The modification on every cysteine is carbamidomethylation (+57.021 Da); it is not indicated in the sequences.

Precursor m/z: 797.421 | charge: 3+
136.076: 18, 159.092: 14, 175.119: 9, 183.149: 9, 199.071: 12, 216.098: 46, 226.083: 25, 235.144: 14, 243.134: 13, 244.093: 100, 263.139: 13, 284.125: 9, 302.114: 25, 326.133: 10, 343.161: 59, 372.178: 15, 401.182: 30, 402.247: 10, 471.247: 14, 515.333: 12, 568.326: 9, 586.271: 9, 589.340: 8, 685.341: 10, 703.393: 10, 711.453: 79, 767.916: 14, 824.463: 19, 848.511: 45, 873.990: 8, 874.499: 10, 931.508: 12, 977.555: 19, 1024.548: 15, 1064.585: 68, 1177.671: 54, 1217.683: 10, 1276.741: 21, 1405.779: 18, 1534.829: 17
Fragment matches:
175.119: y1
402.247: y3
515.333: y4
711.453: y6
848.511: y7
977.555: y8
1064.585: y9
1177.671: y10
589.340: y10^2+
1276.741: y11
1405.779: y12
703.393: y12^2+
1534.829: y13
767.916: y13^2+
824.463: y14^2+
873.990: y15^2+
931.508: y16^2+
1024.548: y17^2+
244.093: b2
343.161: b3
226.083: b2-H2O
326.133: b3-NH3
216.098: a2
243.134: int LE
302.114: int WD
372.178: int LEE
401.182: int VWD
471.247: int VLEE
159.092: imm W
874.499: y15^2+ M+1
Best match: NEVWDVLEEVISEHPVLLNR
Certainty: very strong, 99%
Calculated monoisotopic mass: 2389.2278 Da
Matched intensity: 88%
Bond coverage: 16 of 19

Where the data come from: Source species: Moorella thermoacetica ATCC 39073. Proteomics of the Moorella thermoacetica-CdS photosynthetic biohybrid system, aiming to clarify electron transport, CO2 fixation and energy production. Experimental condition: strain: ATCC 39073. Enzymatic digestion was performed using trypsin. Measured on Orbitrap Fusion Lumos (HCD).